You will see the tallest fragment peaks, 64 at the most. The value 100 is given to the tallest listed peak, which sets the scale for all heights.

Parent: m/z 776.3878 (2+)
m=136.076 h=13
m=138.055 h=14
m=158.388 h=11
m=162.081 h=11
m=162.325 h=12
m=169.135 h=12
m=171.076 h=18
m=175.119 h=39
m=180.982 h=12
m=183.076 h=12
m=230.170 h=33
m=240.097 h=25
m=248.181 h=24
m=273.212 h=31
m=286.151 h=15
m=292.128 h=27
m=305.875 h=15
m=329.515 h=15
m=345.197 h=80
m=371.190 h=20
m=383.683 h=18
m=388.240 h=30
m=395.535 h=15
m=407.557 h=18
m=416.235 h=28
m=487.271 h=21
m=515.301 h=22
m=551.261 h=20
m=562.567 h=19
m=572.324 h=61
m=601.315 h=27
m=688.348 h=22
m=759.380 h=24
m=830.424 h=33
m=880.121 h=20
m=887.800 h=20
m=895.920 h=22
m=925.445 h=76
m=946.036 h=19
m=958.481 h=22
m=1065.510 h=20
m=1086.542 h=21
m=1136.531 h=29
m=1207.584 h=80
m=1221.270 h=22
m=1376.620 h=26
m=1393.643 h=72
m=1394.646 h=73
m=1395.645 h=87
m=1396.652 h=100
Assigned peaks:
m/z 175.119: y1
m/z 1065.510: y9
m/z 1136.531: y10
m/z 1207.584: y11
m/z 345.197: b1
m/z 416.235: b2
m/z 487.271: b3
m/z 601.315: b4
m/z 688.348: b5
m/z 759.380: b6
m/z 830.424: b7
m/z 958.481: b8
m/z 1086.542: b9
m/z 286.151: y2-NH3
m/z 388.240: a2
m/z 136.076: immonium Y
m/z 230.170: cleaved tag
Leading candidate: (tmt)-DAANSAAQQYQR
Probability: 99%
Monoisotopic mass: 1550.7640 Da; Bonds covered: 10 of 11; Protein's organism: Homo sapiens; Precursor neutral mass: 1550.761 Da; Termini: one end was not made by the enzyme; Order not shown by the fragments: Y10-Q11

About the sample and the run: Organism of origin: Homo sapiens. Conditions of this sample: material: lung tissue; clinical group: never-smoker lung adenocarcinoma without EGFR or ALK alteration; extract: tryptic peptides, high-pH reversed-phase fraction, global proteome; fraction: 12. The peptides result from digestion with trypsin. Peptides were fragmented with HCD and the spectra were recorded on Q Exactive.